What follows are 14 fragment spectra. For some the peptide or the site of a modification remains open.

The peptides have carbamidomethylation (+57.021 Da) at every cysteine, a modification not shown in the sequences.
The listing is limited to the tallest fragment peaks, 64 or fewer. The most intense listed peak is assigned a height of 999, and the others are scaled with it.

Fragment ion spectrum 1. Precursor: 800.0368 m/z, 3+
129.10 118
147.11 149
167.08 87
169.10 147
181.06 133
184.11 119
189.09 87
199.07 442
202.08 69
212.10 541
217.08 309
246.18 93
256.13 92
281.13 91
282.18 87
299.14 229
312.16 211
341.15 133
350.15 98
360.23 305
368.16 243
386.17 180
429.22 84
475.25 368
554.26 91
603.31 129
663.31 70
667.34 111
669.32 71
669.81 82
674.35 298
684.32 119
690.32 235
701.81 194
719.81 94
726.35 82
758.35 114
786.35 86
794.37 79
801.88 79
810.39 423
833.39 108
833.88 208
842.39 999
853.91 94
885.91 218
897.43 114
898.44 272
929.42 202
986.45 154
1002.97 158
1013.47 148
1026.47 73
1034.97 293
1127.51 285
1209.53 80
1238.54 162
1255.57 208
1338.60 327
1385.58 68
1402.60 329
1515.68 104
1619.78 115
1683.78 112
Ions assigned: [(147.11, "y1 +K"), (246.18, "y2 +V"), (360.23, "y3 +N"), (475.25, "y4 +N[Deamidated]"), (603.31, "y5 +Q"), (674.35, "y6 +A"), (898.44, "y8 +SH"), (1013.47, "y9 +D"), (1127.51, "y10 +N"), (1255.57, "y11 +Q"), (1402.60, "y12 +M[Oxidation]"), (701.81, "y12 2+"), (1515.68, "y13 +I"), (758.35, "y13 2+"), (1683.78, "y15 +PA"), (842.39, "y15 2+"), (885.91, "y16 2+ +S"), (929.42, "y17 2+ +S"), (986.45, "y18 2+ +N"), (1034.97, "y19 2+ +P"), (690.32, "y19 3+"), (217.08, "b2 +ES"), (129.10, "y1-H2O"), (1238.54, "y11-NH3"), (1338.60, "y12-CH4SO"), (669.81, "y12-CH4SO 2+"), (726.35, "y13-CH4SO 2+"), (1619.78, "y15-CH4SO"), (810.39, "y15-CH4SO 2+"), (833.39, "y15-H2O 2+"), (833.88, "y15-NH3 2+"), (853.91, "y16-CH4SO 2+"), (897.43, "y17-CH4SO 2+"), (1002.97, "y19-CH4SO 2+"), (1026.47, "y19-NH3 2+"), (199.07, "b2-H2O"), (312.16, "b3-H2O"), (189.09, "a2"), (169.10, "int(PA)"), (184.11, "int(PN-CO)"), (202.08, "int(NS)"), (212.10, "int(PN)"), (256.13, "int(SPA)"), (281.13, "int(PNS-H2O)"), (282.18, "int(PAI)"), (299.14, "int(PNS)"), (386.17, "int(PNSS)"), (429.22, "int(PAIM[Oxidation])"), (554.26, "int(PNSSPA)")]
Ranked matches:
1. ESLPNSSPAIM[Oxidation]QNDSHAQN[Deamidated]NVK (90%)
2. ESLPNSSPAIM[Oxidation]QNDSHAQNN[Deamidated]VK (5%)
The site of the modification is ambiguous.

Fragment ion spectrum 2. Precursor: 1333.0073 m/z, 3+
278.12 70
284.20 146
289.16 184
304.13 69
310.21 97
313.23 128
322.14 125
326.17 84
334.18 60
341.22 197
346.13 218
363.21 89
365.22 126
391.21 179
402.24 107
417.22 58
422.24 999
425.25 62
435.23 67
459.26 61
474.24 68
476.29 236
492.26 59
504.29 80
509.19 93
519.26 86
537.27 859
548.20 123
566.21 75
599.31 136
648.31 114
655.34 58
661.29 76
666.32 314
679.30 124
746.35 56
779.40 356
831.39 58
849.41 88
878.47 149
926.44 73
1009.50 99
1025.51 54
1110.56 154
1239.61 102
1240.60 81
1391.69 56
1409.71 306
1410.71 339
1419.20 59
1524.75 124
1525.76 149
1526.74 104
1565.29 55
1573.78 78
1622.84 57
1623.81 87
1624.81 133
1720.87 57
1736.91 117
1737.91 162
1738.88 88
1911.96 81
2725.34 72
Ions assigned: -
Ranked matches: unknown

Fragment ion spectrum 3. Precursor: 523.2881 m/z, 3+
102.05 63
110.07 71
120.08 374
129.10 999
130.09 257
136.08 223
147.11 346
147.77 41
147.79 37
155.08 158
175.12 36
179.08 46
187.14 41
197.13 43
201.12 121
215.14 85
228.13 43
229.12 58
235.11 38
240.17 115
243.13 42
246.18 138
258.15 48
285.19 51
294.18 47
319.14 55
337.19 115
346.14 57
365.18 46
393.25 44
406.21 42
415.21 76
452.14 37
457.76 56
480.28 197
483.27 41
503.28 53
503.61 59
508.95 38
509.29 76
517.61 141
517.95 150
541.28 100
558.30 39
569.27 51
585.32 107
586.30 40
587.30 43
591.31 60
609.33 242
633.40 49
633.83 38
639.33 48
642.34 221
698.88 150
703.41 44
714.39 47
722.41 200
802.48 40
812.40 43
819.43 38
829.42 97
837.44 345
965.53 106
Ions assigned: -
Ranked matches: no confident match

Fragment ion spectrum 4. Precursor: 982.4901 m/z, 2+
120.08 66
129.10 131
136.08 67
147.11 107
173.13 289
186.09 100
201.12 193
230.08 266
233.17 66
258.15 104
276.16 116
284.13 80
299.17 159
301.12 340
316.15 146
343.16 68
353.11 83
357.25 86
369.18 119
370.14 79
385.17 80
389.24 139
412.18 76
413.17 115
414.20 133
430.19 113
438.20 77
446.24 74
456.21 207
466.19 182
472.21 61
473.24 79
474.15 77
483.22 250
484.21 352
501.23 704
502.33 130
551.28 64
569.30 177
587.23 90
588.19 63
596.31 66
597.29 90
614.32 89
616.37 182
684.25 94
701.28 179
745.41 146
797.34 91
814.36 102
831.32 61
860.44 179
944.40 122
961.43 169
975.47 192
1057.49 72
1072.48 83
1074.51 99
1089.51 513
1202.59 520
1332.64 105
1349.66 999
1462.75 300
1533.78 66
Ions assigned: [(147.11, "y1 +K"), (276.16, "y2 +E"), (389.24, "y3 +L"), (502.33, "y4 +L"), (616.37, "y5 +N"), (745.41, "y6 +E"), (860.44, "y7 +D"), (975.47, "y8 +D"), (1089.51, "y9 +N"), (1202.59, "y10 +L"), (1349.66, "y11 +F"), (1462.75, "y12 +I"), (1533.78, "y13 +A"), (201.12, "b2 +SL"), (316.15, "b3 +N[Deamidated]"), (430.19, "b4 +N"), (501.23, "b5 +A"), (614.32, "b6 +I"), (129.10, "y1-H2O"), (258.15, "y2-H2O"), (1072.48, "y9-NH3"), (1332.64, "y11-NH3"), (412.18, "b4-H2O"), (413.17, "b4-NH3"), (483.22, "b5-H2O"), (484.21, "b5-NH3"), (596.31, "b6-H2O"), (597.29, "b6-NH3"), (173.13, "a2"), (473.24, "a5"), (186.09, "int(NA)"), (230.08, "int(N[Deamidated]N)"), (299.17, "int(NAI)"), (301.12, "int(N[Deamidated]NA)"), (343.16, "int(LN[Deamidated]N)"), (414.20, "int(LN[Deamidated]NA)"), (446.24, "int(NAIF)"), (472.21, "int(DENL)"), (474.15, "int(NDDE)"), (120.08, "Imm-F")]
Ranked matches:
1. SLN[Deamidated]NAIFLNDDENLLEK as its M+1 isotope (98%)

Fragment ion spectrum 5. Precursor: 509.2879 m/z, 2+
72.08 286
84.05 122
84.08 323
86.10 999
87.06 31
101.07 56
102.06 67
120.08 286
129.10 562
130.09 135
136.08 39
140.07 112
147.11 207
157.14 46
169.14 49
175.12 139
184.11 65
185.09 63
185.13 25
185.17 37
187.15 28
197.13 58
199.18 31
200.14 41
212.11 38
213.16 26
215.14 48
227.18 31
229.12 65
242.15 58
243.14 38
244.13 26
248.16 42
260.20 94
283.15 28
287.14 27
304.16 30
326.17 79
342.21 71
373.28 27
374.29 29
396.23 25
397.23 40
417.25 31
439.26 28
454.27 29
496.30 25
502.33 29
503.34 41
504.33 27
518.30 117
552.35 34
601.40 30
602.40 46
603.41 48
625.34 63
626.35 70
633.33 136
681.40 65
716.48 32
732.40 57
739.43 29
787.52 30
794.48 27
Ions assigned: [(147.11, "y1 +K"), (260.20, "y2 +I"), (518.30, "y4 +EE"), (244.13, "b2 +KN[Deamidated]"), (129.10, "y1-H2O"), (130.09, "y1-NH3"), (283.15, "b3-H2O"), (84.05, "Imm-E-H2O"), (84.08, "Imm-K-NH3"), (86.10, "Imm-L/I"), (102.06, "Imm-E")]
Ranked matches:
1. KN[Deamidated]GKAEEIK (95%)

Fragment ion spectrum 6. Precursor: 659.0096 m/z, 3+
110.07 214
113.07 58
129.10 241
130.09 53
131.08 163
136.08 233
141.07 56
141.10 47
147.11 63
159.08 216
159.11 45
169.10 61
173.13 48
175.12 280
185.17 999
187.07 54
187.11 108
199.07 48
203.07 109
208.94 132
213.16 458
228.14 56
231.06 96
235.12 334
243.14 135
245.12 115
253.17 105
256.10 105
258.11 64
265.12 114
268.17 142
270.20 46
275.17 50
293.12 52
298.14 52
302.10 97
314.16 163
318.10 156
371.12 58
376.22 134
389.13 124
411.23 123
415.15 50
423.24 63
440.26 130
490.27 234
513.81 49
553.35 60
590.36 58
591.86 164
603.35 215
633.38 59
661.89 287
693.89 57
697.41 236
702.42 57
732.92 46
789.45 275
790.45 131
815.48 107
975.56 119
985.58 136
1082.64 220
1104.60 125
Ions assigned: -
Ranked matches: none found

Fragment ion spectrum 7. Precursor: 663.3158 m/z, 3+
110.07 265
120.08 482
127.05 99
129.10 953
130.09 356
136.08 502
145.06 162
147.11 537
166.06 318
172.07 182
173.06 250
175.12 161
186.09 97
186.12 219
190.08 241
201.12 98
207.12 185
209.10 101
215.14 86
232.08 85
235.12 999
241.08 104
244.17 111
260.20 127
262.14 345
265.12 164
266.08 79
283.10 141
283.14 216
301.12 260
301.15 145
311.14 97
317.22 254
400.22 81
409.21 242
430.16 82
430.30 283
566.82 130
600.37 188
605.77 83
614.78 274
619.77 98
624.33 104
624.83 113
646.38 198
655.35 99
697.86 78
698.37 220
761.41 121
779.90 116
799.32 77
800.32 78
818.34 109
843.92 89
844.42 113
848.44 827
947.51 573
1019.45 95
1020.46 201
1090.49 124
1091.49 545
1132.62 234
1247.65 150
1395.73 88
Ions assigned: -
Ranked matches: none found

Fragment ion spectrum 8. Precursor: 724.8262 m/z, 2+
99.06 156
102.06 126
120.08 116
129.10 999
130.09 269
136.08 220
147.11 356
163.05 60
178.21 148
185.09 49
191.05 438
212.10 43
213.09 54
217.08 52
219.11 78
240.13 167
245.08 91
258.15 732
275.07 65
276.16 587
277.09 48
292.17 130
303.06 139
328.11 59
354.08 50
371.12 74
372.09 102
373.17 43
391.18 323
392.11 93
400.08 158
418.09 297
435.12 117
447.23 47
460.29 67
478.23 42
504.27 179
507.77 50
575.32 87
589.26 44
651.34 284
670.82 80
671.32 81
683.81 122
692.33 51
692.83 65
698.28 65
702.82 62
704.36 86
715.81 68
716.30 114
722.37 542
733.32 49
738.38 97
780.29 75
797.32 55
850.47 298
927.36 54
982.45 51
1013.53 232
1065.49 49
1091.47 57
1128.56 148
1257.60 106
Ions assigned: [(147.11, "y1 +K"), (276.16, "y2 +E"), (391.18, "y3 +D"), (504.27, "y4 +L"), (651.34, "y5 +F"), (722.37, "y6 +A"), (850.47, "y7 +K"), (1013.53, "y8 +Y"), (1128.56, "y9 +D"), (1257.60, "y10 +E"), (129.10, "y1-H2O"), (130.09, "y1-NH3"), (258.15, "y2-H2O"), (373.17, "y3-H2O"), (704.36, "y6-H2O"), (217.08, "int(ED-CO)"), (219.11, "int(AF)"), (245.08, "int(ED)"), (292.17, "int(YK)"), (447.23, "int(AFLD)"), (460.29, "int(KAFL)"), (478.23, "int(DYKA)"), (102.06, "Imm-E"), (120.08, "Imm-F"), (136.08, "Imm-Y")]
Ranked matches:
1. [Acetyl]-M[Oxidation]EDYKAFLDEK as its M+2 isotope (90%)

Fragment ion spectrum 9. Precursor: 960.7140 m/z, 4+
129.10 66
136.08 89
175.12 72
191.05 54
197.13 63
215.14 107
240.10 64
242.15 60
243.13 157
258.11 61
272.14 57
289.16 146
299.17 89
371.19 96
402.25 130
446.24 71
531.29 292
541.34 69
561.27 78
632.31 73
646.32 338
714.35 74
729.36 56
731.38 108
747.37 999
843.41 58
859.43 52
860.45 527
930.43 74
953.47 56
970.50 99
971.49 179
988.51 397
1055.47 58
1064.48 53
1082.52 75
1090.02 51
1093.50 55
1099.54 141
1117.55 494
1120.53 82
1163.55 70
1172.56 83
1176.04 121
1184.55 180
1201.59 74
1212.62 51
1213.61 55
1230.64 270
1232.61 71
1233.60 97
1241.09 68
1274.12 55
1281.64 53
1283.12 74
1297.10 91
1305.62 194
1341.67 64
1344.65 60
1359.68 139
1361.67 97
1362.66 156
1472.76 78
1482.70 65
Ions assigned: -
Ranked matches: no peptide assigned

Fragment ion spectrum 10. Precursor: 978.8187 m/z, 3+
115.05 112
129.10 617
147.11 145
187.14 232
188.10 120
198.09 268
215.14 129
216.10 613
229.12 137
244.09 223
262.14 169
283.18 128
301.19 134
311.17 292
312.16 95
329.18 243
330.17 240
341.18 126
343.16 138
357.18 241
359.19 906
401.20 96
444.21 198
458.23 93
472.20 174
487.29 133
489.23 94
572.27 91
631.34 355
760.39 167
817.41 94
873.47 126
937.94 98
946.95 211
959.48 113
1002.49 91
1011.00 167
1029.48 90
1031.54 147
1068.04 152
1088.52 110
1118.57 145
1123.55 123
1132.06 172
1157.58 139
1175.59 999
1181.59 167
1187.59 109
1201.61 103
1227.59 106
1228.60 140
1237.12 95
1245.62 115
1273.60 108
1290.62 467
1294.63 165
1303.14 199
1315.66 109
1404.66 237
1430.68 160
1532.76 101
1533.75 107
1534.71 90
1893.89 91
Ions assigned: [(147.11, "y1 +K"), (262.14, "y2 +D"), (359.19, "y3 +P"), (487.29, "y4 +K"), (631.34, "y6 +GS"), (760.39, "y7 +E"), (873.47, "y8 +L"), (1031.54, "y10 +GT"), (1118.57, "y11 +S"), (1175.59, "y12 +G"), (1290.62, "y13 +N[Deamidated]"), (1404.66, "y14 +N"), (1532.76, "y15 +K"), (946.95, "y19 2+"), (1011.00, "y20 2+ +K"), (1132.06, "y22 2+ +EL"), (1181.59, "y23 2+ +V"), (1245.62, "y24 2+ +Q"), (1303.14, "y25 2+ +D"), (129.10, "y1-H2O"), (341.18, "y3-H2O"), (1157.58, "y12-H2O"), (1273.60, "y13-NH3"), (937.94, "y19-H2O 2+"), (1123.55, "y22-NH3 2+"), (1237.12, "y24-NH3 2+"), (1294.63, "y25-NH3 2+"), (187.14, "int(TI-CO)"), (215.14, "int(TI)"), (216.10, "int(DQ-CO)"), (229.12, "int(ID)"), (244.09, "int(DQ)"), (312.16, "int(TID-H2O)"), (330.17, "int(TID)"), (343.16, "int(DQV)"), (357.18, "int(IDQ)"), (401.20, "int(GTLE)"), (458.23, "int(TIDQ)"), (472.20, "int(DQVE)"), (1533.75, "y15 13C")]
Ranked matches:
1. [Acetyl]-ATIDQVELKGTSDKNN[Deamidated]GSGTLEGSKPDK as its M+2 isotope (98%)

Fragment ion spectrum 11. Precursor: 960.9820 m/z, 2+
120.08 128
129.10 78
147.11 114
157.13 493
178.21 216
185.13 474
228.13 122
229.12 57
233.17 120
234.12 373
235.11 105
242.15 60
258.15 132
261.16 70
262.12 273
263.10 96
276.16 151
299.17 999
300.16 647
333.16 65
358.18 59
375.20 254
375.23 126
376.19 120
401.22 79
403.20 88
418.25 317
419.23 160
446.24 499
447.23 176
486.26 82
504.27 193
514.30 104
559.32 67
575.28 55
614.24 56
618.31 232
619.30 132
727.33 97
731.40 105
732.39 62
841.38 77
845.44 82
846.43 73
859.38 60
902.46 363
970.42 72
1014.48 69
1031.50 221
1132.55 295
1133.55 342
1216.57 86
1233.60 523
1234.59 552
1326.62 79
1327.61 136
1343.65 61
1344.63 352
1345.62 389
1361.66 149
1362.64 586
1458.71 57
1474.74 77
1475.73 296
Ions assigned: [(147.11, "y1 +K"), (276.16, "y2 +E"), (375.23, "y3 +V"), (504.27, "y4 +E"), (618.31, "y5 +N"), (731.40, "y6 +L"), (845.44, "y7 +N"), (902.46, "y8 +G"), (1031.50, "y9 +E"), (1132.55, "y10 +T"), (1233.60, "y11 +T"), (1362.64, "y12 +Q[Deamidated]"), (1475.73, "y13 +I"), (185.13, "b2 +AI"), (299.17, "b3 +N"), (446.24, "b4 +F"), (559.32, "b5 +I"), (129.10, "y1-H2O"), (258.15, "y2-H2O"), (486.26, "y4-H2O"), (1014.48, "y9-NH3"), (1216.57, "y11-NH3"), (1344.63, "y12-H2O"), (1345.62, "y12-NH3"), (1458.71, "y13-NH3"), (157.13, "a2"), (418.25, "a4"), (228.13, "int(IN)"), (229.12, "int(EV)"), (233.17, "int(FI-CO)"), (234.12, "int(NF-CO)"), (261.16, "int(FI)"), (262.12, "int(NF)"), (375.20, "int(INF)"), (120.08, "Imm-F"), (846.43, "y7 13C"), (1133.55, "y10 13C"), (1234.59, "y11 13C")]
Ranked matches:
1. AINFIQ[Deamidated]TTEGNLNEVEK (70%)
2. AIN[Deamidated]FIQTTEGNLNEVEK (25%)
The site of the modification is ambiguous.

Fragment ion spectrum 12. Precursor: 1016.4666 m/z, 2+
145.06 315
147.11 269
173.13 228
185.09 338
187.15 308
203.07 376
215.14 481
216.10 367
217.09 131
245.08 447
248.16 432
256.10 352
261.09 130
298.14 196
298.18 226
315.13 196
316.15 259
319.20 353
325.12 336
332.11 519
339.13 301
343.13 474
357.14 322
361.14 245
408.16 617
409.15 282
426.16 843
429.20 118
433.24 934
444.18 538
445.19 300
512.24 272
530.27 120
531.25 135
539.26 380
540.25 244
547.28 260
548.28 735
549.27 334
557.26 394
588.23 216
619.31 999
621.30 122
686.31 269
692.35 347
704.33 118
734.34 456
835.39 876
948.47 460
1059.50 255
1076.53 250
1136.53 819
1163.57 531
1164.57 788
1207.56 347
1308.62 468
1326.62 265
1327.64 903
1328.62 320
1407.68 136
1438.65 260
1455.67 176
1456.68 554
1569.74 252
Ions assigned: -
Ranked matches: unidentified

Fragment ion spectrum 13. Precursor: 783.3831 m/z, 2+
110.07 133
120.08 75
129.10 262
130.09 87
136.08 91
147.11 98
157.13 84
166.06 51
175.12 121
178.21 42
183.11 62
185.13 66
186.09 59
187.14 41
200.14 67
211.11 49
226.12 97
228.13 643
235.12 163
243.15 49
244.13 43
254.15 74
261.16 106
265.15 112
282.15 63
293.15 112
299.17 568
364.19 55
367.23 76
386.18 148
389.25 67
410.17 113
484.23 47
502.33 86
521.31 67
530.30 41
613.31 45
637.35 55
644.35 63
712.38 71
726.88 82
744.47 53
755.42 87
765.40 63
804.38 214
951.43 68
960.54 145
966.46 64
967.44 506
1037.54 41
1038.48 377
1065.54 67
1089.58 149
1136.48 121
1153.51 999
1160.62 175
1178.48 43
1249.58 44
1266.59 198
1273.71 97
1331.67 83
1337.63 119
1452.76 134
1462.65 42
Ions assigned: [(175.12, "y1 +R"), (530.30, "y4 +NLQ"), (644.35, "y5 +N"), (804.38, "y6 +C"), (967.44, "y7 +Y"), (484.23, "y7 2+"), (1038.48, "y8 +A"), (1153.51, "y9 +N[Deamidated]"), (1266.59, "y10 +L"), (1337.63, "y11 +A"), (228.13, "b2 +LN"), (299.17, "b3 +A"), (1136.48, "y9-NH3"), (211.11, "b2-NH3"), (282.15, "b3-NH3"), (200.14, "a2"), (157.13, "int(AL-CO)"), (185.13, "int(AL)"), (186.09, "int(NA)"), (136.08, "Imm-Y")]
Ranked matches:
1. LNALN[Deamidated]AYCNNLQR as its M+1 isotope (99%)

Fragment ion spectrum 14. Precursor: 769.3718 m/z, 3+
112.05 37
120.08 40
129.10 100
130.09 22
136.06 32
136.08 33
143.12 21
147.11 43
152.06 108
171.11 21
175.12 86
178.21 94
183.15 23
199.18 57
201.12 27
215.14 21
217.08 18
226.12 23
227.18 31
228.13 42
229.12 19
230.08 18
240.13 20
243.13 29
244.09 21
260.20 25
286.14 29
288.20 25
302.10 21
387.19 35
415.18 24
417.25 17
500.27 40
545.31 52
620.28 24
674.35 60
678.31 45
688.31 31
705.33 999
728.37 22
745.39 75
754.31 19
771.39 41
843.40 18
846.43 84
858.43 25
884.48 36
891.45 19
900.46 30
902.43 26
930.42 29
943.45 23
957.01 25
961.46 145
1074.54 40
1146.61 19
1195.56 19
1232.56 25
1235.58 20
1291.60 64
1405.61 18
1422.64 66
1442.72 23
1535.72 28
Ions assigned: [(175.12, "y1 +R"), (288.20, "y2 +I"), (417.25, "y3 +E"), (545.31, "y4 +Q"), (674.35, "y5 +E"), (745.39, "y6 +A"), (846.43, "y7 +T"), (961.46, "y8 +D"), (1074.54, "y9 +I"), (1291.60, "y11 +GC"), (1422.64, "y12 +M"), (1535.72, "y13 +I"), (171.11, "b2 +IG"), (286.14, "b3 +D"), (415.18, "b4 +E"), (771.39, "b7 +LDK"), (884.48, "b8 +I"), (1232.56, "b11 +MGC"), (943.45, "y8-H2O"), (1405.61, "y12-NH3"), (143.12, "a2"), (387.19, "a4"), (302.10, "int(GDE)")]
Ranked matches:
1. IGDELDKIMGCIDTAEQEIR (99%)

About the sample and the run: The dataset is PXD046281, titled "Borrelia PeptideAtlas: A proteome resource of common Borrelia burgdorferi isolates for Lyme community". The sample under study is from Borreliella burgdorferi. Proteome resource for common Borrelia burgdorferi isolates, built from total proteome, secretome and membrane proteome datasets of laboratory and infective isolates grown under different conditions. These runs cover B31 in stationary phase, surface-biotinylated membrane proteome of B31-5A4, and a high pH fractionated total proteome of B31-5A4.